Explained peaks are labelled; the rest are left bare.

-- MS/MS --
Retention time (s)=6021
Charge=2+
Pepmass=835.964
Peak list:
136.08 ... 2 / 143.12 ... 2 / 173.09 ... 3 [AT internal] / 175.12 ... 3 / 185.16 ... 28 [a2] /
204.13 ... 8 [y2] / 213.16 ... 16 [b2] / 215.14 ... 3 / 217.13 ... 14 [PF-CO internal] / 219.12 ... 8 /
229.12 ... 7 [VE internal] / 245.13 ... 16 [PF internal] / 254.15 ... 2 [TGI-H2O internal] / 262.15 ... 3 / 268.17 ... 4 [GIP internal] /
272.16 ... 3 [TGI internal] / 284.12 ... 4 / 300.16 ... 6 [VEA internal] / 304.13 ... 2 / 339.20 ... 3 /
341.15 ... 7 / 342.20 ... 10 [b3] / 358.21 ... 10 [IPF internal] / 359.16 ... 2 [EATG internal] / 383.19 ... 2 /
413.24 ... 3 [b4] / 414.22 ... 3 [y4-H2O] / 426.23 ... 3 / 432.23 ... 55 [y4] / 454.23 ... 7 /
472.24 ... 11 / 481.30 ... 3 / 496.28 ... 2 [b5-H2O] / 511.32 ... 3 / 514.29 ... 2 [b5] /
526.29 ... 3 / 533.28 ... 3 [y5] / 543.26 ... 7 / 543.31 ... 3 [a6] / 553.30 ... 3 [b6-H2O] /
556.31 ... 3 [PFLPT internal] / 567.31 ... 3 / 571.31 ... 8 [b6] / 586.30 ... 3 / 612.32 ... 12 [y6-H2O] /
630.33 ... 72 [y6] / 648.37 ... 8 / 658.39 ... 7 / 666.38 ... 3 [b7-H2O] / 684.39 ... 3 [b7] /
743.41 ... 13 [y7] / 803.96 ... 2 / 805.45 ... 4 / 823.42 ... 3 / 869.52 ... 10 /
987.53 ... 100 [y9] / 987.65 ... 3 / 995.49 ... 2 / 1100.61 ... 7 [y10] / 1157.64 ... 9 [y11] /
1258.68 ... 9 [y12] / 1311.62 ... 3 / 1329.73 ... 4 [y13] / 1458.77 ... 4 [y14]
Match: LVEATGIPFLPTPMGK
How sure: near certain
Lower-ranked matches: -
Chemical formula: C78H127N17O21S; Calculated monoisotopic mass: 1669.9113 Da; Share of listed intensity explained: 78%; Protein: 2-hydroxyacyl-CoA lyase (KK1_010833, A0A151TX24); Species: Cajanus cajan; Residues whose order the peaks leave open: L1-V2, P8-F9, P13-M14, G15-K16

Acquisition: The specimen is from Cajanus cajan. Recorded for this sample: material: leaf. The proteins were cleaved with trypsin. The measurements were made on Q Exactive HF.